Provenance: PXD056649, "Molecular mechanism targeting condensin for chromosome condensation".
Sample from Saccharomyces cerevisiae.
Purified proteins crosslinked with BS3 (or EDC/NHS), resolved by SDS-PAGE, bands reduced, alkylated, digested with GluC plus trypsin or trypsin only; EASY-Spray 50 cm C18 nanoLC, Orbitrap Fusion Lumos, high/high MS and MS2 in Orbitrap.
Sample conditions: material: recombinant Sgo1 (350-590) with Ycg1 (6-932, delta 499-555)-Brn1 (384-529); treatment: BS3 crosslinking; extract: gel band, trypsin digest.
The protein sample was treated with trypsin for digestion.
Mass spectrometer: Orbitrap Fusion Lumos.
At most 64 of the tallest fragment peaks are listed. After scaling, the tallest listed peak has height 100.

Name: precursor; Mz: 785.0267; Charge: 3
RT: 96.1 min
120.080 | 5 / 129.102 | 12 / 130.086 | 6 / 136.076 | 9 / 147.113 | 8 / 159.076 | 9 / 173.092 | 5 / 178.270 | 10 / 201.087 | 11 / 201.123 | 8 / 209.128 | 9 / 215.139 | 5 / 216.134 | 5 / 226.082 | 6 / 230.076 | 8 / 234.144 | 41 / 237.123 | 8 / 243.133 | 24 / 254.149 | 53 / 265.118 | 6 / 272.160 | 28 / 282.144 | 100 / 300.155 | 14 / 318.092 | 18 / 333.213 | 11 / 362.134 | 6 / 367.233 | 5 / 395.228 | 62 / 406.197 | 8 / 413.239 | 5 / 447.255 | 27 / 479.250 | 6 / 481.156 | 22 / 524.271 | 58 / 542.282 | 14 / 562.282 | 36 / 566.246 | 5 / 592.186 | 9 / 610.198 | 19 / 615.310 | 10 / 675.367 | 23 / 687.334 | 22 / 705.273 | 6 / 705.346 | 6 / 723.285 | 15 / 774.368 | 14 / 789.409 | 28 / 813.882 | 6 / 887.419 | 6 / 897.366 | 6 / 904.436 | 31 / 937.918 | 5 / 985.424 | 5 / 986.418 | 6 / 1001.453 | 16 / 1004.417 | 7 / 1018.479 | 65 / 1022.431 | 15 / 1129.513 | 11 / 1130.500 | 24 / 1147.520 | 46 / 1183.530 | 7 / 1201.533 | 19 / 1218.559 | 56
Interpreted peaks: 282.144 -> b2-H2O, 1018.479 -> y9, 395.228 -> b3-H2O, 524.271 -> b4-H2O, 1218.559 -> y11, 1147.520 -> y10, 234.144 -> y2, 562.282 -> y5, 904.436 -> y8, 789.409 -> y7, 272.160 -> a2, 447.255 -> y4, 243.133 -> int LE, 1130.500 -> y10-NH3, 675.367 -> y6, 481.156 -> int YSDD, 687.334 -> b5-H2O, 1201.533 -> y11-NH3, 318.092 -> int SDD, 1001.453 -> y9-NH3, 1022.431 -> b8, 300.155 -> b2, 542.282 -> b4, 774.368 -> b6-H2O, 129.102 -> y1-H2O, 1129.513 -> y10-H2O, 201.087 -> int AE, 333.213 -> y3, 159.076 -> a1, 136.076 -> Y immonium, 230.076 -> int ND, 147.113 -> y1, 406.197 -> int LEY, 1004.417 -> b8-H2O, 705.346 -> b5, 130.086 -> y1-NH3, 173.092 -> int AE-CO, 216.134 -> y2-H2O, 215.139 -> int LE-CO, 413.239 -> b3
Leading candidate: E(+57.02)LLEYSDDIAENDNLDNVSK
Match probability: 70%
Measured neutral mass: 2352.058 Da